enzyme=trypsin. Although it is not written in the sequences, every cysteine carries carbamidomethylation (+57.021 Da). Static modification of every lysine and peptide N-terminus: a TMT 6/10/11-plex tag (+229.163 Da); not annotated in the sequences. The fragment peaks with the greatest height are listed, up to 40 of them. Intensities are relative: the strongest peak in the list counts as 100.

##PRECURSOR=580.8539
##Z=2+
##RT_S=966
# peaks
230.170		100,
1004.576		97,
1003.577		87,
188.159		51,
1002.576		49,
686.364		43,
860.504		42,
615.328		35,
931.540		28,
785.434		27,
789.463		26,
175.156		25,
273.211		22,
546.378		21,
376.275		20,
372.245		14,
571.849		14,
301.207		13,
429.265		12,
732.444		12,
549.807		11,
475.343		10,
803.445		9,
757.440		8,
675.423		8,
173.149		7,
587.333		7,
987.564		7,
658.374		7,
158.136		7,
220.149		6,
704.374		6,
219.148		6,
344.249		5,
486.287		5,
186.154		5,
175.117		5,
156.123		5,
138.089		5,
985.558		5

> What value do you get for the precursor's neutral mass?
1159.693 Da = 2 × (m/z − 1.00728).

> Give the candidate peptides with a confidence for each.
AAGGEAVK
Confidence in the match: 0.99

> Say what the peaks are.
230.170 cleaved tag, 686.364 b_6+, 860.504 y_7+, 615.328 b_5+, 785.434 b_7+, 789.463 y_6+, 273.211 a_1+, 546.378 y_3+, 376.275 y_1+, 372.245 b_2+, 571.849 prec-H2O++, 301.207 b_1+, 429.265 b_3+, 732.444 y_5+, 475.343 y_2+, 757.440 a_7+, 675.423 y_4+, 587.333 a_5+, 658.374 a_6+, 344.249 a_2+, 486.287 b_4+

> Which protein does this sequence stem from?
Ribosomal_L18e/L15P domain-containing protein (HaLaN_16564, A0A699ZAB2, Haematococcus lacustris), residues 167 to 174.